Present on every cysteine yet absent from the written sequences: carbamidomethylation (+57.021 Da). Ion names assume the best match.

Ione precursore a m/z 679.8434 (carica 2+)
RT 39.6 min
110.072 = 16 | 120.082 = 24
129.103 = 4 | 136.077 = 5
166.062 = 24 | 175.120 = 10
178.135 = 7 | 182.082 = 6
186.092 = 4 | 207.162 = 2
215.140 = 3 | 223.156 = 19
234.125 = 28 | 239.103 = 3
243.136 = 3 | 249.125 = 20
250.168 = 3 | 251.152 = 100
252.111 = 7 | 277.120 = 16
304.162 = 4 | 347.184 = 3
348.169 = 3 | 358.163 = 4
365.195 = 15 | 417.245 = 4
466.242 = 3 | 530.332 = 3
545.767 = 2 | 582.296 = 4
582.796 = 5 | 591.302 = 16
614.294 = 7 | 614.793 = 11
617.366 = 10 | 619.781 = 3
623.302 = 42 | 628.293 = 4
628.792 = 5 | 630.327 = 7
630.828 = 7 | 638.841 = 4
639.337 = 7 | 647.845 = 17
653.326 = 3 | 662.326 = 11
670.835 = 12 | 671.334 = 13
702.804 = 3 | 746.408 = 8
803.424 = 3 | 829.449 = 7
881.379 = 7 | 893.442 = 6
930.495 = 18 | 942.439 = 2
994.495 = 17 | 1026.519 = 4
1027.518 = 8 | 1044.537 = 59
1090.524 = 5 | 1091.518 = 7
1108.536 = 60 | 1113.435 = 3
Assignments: {"y1": 175.120, "y2": 304.162, "y3": 417.245, "y4": 530.332, "y5": 617.366, "y6": 746.408, "y7": 893.442, "y8": 994.495, "y9": 1108.536, "y10^2": 623.302, "b2": 251.152, "b3": 365.195, "b4": 466.242, "b8": 942.439, "y7-64": 829.449, "y8-64": 930.495, "y9-64": 1044.537, "y9-18": 1090.524, "y9-17": 1091.518, "y9-18^2": 545.767, "y10-64^2": 591.302, "y10-18^2": 614.294, "y10-17^2": 614.793, "b3-18": 347.184, "b3-17": 348.169, "a2": 223.156, "precursor-64^2": 647.845, "precursor-18^2": 670.835, "precursor-17^2": 671.334, "int. LE-28": 215.140, "int. LE": 243.136, "int. HN": 252.111, "imm(H)": 110.072}
Candidate sequences:
1. LHNTM[+15.9949]ESLLER: 99%
Modified residues: oxidation on M5
Elemental formula: C56H95N17O20S
Calculated mass: 1357.6660 Da
Precursor error: +4.6 ppm
Explained intensity: 68%
Bonds covered: 10 of 10
Protein match: Synaptobrevin homolog YKT6 (YKT6, O15498)
Measured neutral mass: 1357.672 Da

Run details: The sample under study is from Homo sapiens. Fragmentation | HCD.